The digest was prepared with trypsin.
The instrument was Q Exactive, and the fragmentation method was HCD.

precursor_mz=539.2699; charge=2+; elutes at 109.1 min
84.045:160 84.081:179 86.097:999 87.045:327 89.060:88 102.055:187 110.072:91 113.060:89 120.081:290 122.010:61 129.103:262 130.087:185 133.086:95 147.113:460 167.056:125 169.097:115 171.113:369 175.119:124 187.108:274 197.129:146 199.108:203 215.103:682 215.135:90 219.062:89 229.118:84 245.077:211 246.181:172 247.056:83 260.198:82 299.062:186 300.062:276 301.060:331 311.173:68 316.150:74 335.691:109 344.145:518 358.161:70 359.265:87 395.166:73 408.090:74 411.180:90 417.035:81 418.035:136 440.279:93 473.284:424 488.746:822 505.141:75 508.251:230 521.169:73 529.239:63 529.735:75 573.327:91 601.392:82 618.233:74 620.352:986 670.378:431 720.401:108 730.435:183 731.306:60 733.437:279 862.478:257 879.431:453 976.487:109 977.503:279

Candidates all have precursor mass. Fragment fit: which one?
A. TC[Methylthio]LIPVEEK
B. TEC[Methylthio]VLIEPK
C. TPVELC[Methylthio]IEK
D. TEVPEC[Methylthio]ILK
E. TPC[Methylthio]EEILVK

Answer: E (TPC[Methylthio]EEILVK).

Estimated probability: 0.99
Peak assignments: imm L/I at 86.10 | y8^2+ at 488.75 | y1 at 147.11 | y7 at 879.43 | a2 at 171.11 | y1-18 at 129.10 | b2 at 199.11 | imm E at 102.06 | y1-17 at 130.09 | y6 at 730.44 | imm K-17 at 84.08 | y2 at 246.18 | imm E-18 at 84.05 | y8 at 976.49 | y3 at 359.27 | y5 at 601.39 | int. PC[Methylthio]EE at 505.14 | int. C[Methylthio]EE at 408.09 | int. PC[Methylthio]EEIL at 731.31
Another precursor seems to contribute: VDEIFGQLR (2+, m/z 538.79): y1 at 175.12 | b2 at 215.10 | b3 at 344.15 | y4 at 473.28 | y5 at 620.35 | y6 at 733.44 | y7 at 862.48 | y8 at 977.50